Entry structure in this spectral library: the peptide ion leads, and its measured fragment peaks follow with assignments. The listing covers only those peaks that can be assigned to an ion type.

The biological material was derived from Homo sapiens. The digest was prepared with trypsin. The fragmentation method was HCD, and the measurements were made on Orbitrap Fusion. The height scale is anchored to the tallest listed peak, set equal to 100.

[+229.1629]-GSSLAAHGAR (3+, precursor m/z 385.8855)
158.092 | 18.49 [y1-17]
175.119 | 35.03 [y1]
181.108 | 5.67 [int AH-28]
195.087 | 13.02 [int HG]
209.104 | 15.72 [int AH]
220.622 | 65.28 [y4^2]
230.170 | 10.36 [whole tag]
256.141 | 6.43 [y5^2]
266.125 | 7.57 [int AHG]
280.142 | 5.77 [int AAH]
286.151 | 7.53 [y3-17]
287.193 | 5.01 [b1]
303.177 | 79.44 [y3]
346.229 | 7.71 [a2]
374.222 | 22.74 [b2]
380.209 | 13.72 [parent-17^3]
423.209 | 10.77 [y4-17]
433.256 | 28.05 [a3]
440.235 | 47.71 [y4]
443.243 | 12.30 [b3-18]
461.255 | 100.00 [b3]
511.273 | 30.42 [y5]
546.347 | 25.85 [a4]
574.338 | 66.99 [b4]
582.309 | 28.49 [y6]
617.380 | 10.31 [a5]
645.375 | 49.27 [b5]
716.414 | 10.37 [b6]
Probability correct: 0.99

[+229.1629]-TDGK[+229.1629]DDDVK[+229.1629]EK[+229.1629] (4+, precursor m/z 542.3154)
230.170 | 100.00 [whole tag]
331.215 | 10.40 [b1]
376.275 | 30.14 [y1]
446.244 | 24.86 [b2]
481.328 | 32.22 [y4^2]
488.280 | 13.20 [b5^2]
505.315 | 11.31 [y2]
538.058 | 6.71 [parent-17^4]
538.832 | 15.32 [y5^2]
545.794 | 26.60 [b6^2]
574.336 | 19.64 [y9^3]
596.352 | 13.74 [y6^2]
603.310 | 33.86 [b7^2]
918.505 | 7.43 [y10^2]
Probability correct: 0.99